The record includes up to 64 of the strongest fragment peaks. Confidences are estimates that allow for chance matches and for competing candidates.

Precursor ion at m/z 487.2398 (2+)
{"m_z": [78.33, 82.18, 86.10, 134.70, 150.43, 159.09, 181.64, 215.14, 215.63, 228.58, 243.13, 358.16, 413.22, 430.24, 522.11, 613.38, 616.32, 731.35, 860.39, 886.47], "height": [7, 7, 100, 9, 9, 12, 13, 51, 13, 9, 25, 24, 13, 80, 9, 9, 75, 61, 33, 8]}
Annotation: imm L/I at 86.10, y4 at 430.24, y5 at 616.32, y6 at 731.35, a2 at 215.14, y7 at 860.39, b2 at 243.13, b3 at 358.16, y4^2 at 215.63, y4-17 at 413.22, imm W at 159.09
Putative peptide: IEDWPTGR 0.99
Molecular formula: C43H64N12O14; Monoisotopic mass: 972.4665 Da; Mass error: -1.5 ppm; Cleavages seen: 4 of 7; Stretches of unproven order: P5-R8

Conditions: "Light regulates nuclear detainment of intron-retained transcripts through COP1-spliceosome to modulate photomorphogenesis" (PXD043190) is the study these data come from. organism=Arabidopsis thaliana. Recorded for this sample: genotype: DCS2 overexpression (YFP tag); treatment: immunoprecipitation bait DCS2 (YFP tag). Digestion enzyme: trypsin. Setup: Orbitrap Fusion, HCD.